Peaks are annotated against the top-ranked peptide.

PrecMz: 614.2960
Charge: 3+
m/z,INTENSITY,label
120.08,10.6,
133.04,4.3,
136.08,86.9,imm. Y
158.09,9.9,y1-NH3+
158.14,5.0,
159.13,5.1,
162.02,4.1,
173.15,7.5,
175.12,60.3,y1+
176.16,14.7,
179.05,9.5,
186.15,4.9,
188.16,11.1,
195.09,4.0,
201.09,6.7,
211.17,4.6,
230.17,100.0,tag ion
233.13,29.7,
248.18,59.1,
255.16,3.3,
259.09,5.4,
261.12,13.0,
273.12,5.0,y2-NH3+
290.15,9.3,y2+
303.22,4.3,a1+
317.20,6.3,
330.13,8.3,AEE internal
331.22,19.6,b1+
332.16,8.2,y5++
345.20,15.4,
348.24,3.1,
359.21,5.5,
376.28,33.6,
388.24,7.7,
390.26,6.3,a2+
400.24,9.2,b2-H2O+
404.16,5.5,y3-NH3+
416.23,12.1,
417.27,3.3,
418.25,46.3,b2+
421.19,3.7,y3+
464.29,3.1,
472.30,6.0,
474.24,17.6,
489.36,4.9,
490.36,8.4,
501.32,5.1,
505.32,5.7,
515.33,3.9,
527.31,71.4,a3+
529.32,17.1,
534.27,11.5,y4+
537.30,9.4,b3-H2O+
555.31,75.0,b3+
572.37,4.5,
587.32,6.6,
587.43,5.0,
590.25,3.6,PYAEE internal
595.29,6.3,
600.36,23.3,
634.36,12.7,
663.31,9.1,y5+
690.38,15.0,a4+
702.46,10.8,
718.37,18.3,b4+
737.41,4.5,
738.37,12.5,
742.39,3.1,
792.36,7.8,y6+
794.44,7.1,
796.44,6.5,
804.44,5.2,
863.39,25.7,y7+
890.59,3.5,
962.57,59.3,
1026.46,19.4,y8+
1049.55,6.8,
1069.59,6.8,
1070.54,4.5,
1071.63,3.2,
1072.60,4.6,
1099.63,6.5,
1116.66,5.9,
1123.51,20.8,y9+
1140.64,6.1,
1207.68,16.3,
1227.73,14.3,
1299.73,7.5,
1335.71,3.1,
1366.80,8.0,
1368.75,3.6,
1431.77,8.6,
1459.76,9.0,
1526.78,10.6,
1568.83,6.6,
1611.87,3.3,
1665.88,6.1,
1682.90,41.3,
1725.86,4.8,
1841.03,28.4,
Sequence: [TMT6plex]-TSHYPYAEEIMDR (prob. 0.99)
Modifications: a TMT 6/10/11-plex tag on the N-terminus | Molecular formula: C78[13C]4H122N19[15N]O26S | Precursor mass error: -0.1 ppm | Cleavages seen: 12 of 12 | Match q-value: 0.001 | Neutral mass: 1839.866 Da | Order not fixed by the main ion series: none

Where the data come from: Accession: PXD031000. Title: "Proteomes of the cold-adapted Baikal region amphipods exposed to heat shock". The sample: organism: Eulimnogammarus cyaneus; material: whole body; mixed conditions: heat shock (24.6 °C, 24 h), control 6 °C before and after exposition, pooled reference. Proteins were cut into peptides with trypsin. Acquisition was done on Q Exactive. Peaks come from MaxQuant's processed lists, in which most multiply charged fragments are given as 1+.